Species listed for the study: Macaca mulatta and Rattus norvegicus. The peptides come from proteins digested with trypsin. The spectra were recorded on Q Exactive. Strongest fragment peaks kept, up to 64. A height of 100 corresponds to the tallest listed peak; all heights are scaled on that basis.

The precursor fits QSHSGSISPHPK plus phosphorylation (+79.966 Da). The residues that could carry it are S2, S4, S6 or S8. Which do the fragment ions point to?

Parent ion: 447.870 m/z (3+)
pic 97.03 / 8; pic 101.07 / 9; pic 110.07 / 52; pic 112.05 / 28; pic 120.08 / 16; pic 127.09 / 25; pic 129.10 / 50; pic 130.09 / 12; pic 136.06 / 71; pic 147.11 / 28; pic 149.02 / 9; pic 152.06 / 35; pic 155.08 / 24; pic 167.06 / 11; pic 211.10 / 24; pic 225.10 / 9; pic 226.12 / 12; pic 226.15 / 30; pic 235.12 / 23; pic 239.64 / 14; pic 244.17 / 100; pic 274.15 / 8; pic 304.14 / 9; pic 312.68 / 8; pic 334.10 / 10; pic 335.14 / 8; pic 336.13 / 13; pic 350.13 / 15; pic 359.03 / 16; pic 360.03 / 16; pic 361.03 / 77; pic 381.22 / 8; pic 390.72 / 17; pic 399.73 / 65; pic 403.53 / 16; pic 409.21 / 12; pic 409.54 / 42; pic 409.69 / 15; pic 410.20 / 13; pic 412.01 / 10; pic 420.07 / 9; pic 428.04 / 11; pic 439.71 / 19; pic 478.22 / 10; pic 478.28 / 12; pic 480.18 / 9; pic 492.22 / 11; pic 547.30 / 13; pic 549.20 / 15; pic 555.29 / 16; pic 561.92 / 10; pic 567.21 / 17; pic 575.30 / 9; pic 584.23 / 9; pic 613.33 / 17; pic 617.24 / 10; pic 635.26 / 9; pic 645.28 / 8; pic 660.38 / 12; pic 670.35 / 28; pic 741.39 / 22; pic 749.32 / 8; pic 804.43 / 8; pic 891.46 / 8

The site of modification is S8; the peptide is QSHSGSIS[Phospho]PHPK. The fragment evidence, b6 at 584.23 and y5 at 645.28, agrees with S8 but not with S6. Checked against b6 at 584.23 and y5 at 645.28: S8 fits, no fit for S4. b6 at 584.23 and y5 at 645.28: consistent with S8, not with S2.

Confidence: very high, 99%
Labelled peaks:
  147.11 y1 +K
  244.17 y2 +P
  381.22 y3 +H
  478.28 y4 +P
  239.64 y4++
  645.28 y5 +S[Phospho]
  584.23 b6
  129.10 y1-H2O
  130.09 y1-NH3
  226.15 y2-H2O
  547.30 y5-H3PO4
  274.15 y5-H3PO4++
  660.38 y6-H3PO4
  804.43 y8-H3PO4
  891.46 y9-H3PO4
  335.14 b3-H2O
  336.13 b3-NH3
  480.18 b5-NH3
  567.21 b6-NH3
  101.07 a1
  110.07 imm H
Likely interfering peptide: GPAGPSGPAGK, 2+, precursor 448.24. Ions: b2 155.08, b3 226.12, y7 613.33, y8 670.35, y9 741.39